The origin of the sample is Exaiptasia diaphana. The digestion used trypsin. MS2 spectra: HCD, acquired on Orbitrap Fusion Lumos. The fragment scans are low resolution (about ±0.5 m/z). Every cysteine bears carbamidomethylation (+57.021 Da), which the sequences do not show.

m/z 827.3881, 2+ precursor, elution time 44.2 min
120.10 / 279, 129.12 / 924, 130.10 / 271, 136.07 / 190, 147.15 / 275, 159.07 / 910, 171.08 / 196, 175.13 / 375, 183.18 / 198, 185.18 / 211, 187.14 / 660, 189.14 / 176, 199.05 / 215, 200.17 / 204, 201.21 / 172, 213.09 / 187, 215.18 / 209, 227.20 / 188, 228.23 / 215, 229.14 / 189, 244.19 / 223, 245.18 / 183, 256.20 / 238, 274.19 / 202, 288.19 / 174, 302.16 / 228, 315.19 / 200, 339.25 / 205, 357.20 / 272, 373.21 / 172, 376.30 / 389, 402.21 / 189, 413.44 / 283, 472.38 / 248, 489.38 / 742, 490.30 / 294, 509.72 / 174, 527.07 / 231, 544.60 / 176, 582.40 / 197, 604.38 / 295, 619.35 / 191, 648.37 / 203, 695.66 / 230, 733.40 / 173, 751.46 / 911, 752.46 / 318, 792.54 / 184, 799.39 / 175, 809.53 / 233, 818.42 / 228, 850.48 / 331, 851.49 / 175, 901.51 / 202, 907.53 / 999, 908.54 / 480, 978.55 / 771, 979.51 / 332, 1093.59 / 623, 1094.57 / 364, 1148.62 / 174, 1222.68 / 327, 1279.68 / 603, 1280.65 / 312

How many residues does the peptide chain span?
It contains 16 residues.

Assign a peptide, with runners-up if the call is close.
* SVSTGEDAGVFDISNR: 99%

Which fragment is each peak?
{"120.10": "F immonium", "159.07": "a2", "175.13": "y1", "187.14": "b2", "256.20": "b3-18", "274.19": "b3", "357.20": "b4-18", "376.30": "y3", "472.38": "y4-17", "489.38": "y4", "490.30": "y4 iso1", "604.38": "y5", "648.37": "a7", "733.40": "y6-18", "751.46": "y6", "752.46": "y6 iso1", "818.42": "p-18^2", "850.48": "y7", "851.49": "y7 iso1", "907.53": "y8", "908.54": "y8 iso1", "978.55": "y9", "979.51": "y9 iso1", "1093.59": "y10", "1094.57": "y10 iso1", "1222.68": "y11", "1279.68": "y12", "1280.65": "y12 iso1"}